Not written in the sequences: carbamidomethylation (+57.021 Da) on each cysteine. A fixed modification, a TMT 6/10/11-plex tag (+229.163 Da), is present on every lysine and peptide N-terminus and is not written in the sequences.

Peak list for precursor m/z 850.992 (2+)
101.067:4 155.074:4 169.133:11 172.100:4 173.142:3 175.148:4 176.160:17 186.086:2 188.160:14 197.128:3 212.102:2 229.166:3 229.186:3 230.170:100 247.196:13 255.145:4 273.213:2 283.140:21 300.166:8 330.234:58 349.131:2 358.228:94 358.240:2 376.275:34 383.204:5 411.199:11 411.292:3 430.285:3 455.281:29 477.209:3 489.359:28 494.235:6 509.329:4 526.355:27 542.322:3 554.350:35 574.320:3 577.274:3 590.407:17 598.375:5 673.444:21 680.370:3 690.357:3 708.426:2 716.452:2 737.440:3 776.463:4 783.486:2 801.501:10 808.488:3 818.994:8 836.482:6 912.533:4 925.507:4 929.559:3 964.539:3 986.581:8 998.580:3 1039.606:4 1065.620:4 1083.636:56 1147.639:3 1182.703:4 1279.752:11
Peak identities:
  169.133 int. PV-CO
  186.086 int. GQ
  197.128 int. PV
  230.170 intact tag
  283.140 int. PGQ
  330.234 a1
  358.228 b1
  376.275 y1
  411.199 int. PGQQ
  455.281 b2
  489.359 y2
  526.355 a3
  542.322 y8-CH4SO++
  554.350 b3
  574.320 y8++
  590.407 y3
  673.444 y4-CH4SO
  708.426 b5
  737.440 y4
  801.501 y5-CH4SO
  808.488 a6
  818.994 p-CH4SO++
  836.482 b6
  929.559 y6-CH4SO
  964.539 b7
  986.581 y7-CH4SO
  1083.636 y8-CH4SO
  1147.639 y8
  1182.703 y9-CH4SO
  1279.752 y10-CH4SO
Call: QPVPGQQM(+15.99)TLK [99%]
Formula: C69[13C]8H131N17[15N]2O21S; Intensity explained: 80%; Bonds covered: 9 of 10; Source protein: Complement C3 (C3, P01024); Protein positions: 574-584

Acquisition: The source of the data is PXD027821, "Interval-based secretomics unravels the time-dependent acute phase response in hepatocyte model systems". Source organism: Homo sapiens. Sample details: material: secretome (cell culture supernatant). enzyme=trypsin. Data acquired on Q Exactive.